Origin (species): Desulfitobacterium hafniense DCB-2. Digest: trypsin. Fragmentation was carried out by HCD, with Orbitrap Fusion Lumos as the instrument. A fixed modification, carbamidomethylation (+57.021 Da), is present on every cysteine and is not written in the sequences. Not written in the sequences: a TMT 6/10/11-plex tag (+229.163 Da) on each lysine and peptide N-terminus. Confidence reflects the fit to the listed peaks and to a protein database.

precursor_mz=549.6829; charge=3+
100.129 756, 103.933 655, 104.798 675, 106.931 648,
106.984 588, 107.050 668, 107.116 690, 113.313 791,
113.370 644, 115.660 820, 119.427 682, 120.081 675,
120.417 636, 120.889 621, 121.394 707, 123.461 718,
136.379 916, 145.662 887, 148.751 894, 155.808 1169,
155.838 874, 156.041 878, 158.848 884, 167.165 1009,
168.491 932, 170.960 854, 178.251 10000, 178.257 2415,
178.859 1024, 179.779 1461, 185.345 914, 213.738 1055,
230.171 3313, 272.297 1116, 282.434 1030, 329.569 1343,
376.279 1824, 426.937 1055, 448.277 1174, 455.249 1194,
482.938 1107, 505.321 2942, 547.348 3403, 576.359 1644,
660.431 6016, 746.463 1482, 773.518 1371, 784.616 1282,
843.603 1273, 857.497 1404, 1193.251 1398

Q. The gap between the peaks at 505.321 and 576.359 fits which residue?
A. The residue matching the gap of 71.038 is alanine (A), residue mass 71.037.

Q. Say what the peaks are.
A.
* 376.28 = y1+
* 505.32 = y2+
* 576.36 = y3+
* 746.46 = y5+
* 448.28 = b2+
* 547.35 = b3+
* 660.43 = b4+
* 773.52 = b5+
* 857.50 = y6-NH3+
* 120.08 = immonium F
* 230.17 = tag ion

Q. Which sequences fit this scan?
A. FAVLIQGLAEK, probability 99%

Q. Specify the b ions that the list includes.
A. b2, b3, b4 and b5.

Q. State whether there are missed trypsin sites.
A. None were missed.

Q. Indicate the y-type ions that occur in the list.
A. y1, y2, y3 and y5.